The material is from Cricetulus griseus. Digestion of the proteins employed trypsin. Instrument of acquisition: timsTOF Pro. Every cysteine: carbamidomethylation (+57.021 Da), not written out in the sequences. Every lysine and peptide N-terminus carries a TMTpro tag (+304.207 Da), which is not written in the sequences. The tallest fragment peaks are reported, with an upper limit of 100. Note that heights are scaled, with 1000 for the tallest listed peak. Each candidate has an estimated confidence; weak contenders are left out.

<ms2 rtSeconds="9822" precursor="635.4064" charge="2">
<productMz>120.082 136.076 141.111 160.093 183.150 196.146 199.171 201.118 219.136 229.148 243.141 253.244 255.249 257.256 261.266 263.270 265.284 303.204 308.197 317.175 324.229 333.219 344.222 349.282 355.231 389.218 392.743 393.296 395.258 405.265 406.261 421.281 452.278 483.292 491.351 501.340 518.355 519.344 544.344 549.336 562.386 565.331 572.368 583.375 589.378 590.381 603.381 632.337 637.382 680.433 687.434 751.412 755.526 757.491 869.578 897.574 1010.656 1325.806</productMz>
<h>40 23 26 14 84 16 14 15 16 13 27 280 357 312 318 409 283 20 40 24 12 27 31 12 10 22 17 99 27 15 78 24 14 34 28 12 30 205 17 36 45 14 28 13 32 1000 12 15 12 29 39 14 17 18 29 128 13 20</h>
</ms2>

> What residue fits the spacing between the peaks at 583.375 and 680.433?
It works out to 97.058, which fits proline (P) (residue mass 97.053).

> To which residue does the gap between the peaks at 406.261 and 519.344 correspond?
Between the peaks lies a gap of 113.083, matching leucine or isoleucine (L/I), for which the residue mass is 113.084.

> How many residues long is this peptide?
Its length is 9 residues.

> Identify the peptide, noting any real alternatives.
TLAPPLLQI
Match probability: 99%

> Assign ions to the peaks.
y_5 583.375
y_6 680.433
b_1 406.261
b_2 519.344
b_3 590.381
b_4 687.434
b_6 897.574
b_7 1010.656
y_3-H2O 355.231
b_3-H2O 572.368
a_2 491.351
a_3 562.386
a_6 869.578
internal PPL 308.197
internal PLL 324.229
internal PPLL 421.281
internal PPLLQ 549.336

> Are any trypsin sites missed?
Zero.